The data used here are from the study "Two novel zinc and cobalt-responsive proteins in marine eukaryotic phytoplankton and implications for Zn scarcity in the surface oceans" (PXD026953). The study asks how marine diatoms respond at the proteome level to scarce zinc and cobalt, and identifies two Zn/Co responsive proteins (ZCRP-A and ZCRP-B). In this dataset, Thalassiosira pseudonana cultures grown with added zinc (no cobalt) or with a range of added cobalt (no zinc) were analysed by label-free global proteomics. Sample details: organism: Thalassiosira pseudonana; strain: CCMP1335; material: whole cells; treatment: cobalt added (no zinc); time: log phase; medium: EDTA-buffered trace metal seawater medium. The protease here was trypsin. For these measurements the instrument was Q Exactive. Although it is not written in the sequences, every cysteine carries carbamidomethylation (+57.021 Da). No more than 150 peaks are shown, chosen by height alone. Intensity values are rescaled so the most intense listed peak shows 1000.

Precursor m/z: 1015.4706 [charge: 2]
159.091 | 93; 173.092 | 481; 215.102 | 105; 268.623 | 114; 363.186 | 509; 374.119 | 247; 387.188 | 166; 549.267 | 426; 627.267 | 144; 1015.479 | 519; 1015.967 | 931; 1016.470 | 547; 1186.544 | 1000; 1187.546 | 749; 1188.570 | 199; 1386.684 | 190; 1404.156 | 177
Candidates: {"TAVDEEAKPEYTFWSEK": "high"}
Elemental formula: C92H132N20O32 | Backbone bonds with an ion: 5 of 16 | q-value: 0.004 | From protein: Ftr1_plasma membrane iron permease (THAPSDRAFT_268009, B8BQL6) | Observed mass: 2028.927 Da | Peptide ends: one end was not made by the enzyme | Order not shown by the fragments: T1-A2, V3-D4, E5-K8, P9-F13, S15-K17
Annotated peaks:
| m/z | ion |
|---|---|
| 363.19 | y3 |
| 549.27 | y4 |
| 1186.54 | y9 |
| 173.09 | b2 |
| 387.19 | b4 |
| 627.27 | b6-H2O |
| 1015.48 | parent++ |
| 215.10 | internal-VD |
| 374.12 | internal-DEE |
| 159.09 | imm W |
| 1187.55 | y9 M+1 |